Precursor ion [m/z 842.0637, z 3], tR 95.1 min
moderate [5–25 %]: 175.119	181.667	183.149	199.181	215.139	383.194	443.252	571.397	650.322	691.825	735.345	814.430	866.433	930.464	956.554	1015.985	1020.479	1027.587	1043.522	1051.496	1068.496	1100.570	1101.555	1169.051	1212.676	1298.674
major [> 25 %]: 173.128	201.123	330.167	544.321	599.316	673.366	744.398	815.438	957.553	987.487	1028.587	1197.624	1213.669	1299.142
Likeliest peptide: STSFAGGFTDRYVFPDGELTGSGR
P(correct): 0.60
Close rivals: none found
Explained peaks: 175.119 = y1, 987.487 = y18^2, 1015.985 = y19^2, 1051.496 = y20^2
Another precursor seems to contribute: SLELAGLSPADIDHVNAHGTATPIGDAAEANAIR/4 at m/z 842.68, with 201.123 = b2, 330.167 = b3, 443.252 = b4, 544.321 = y5, 673.366 = y6, 744.398 = y7, 815.438 = y8, 930.464 = y9, 1100.570 = y11, 1197.624 = y12, 1298.674 = y13

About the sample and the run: Sample organism: Mycobacterium tuberculosis H37Rv. Protease used: trypsin. For these measurements the instrument was Orbitrap Eclipse.